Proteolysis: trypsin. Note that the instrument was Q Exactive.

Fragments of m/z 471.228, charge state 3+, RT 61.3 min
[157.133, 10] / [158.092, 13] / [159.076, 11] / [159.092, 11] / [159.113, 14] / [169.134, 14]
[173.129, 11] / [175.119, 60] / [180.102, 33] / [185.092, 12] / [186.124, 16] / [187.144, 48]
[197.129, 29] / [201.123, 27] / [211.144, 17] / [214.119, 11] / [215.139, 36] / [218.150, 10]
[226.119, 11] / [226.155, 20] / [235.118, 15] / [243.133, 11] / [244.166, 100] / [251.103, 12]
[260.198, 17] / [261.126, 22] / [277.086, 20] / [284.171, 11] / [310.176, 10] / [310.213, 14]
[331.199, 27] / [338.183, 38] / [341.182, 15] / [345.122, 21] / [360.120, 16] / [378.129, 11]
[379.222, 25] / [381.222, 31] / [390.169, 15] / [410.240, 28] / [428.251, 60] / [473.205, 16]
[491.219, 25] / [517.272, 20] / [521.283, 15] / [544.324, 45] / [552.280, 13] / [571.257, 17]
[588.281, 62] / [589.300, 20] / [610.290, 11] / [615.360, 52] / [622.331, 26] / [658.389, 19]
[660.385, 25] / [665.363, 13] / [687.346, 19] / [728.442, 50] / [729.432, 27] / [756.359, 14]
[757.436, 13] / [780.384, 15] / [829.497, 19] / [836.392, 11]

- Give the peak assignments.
  244.17 [y2], 331.20 [y3], 428.25 [y4], 588.28 [y5], 687.35 [y6], 261.13 [b2], 390.17 [b3], 491.22 [b4], 226.16 [y2-H2O], 410.24 [y4-H2O], 571.26 [y5-NH3], 197.13 [b2-CH4SO], 473.21 [b4-H2O], 345.12 [int. C[Carbamidomethyl]PS]

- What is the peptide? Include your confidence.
  IM[Oxidation]ETFSVC[Carbamidomethyl]PSPK
Est. probability: 99%
Not ruled out: -

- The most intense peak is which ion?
  The signal at m/z 244.166 corresponds to y2, namely the last 2 residues (PK), charge 1+.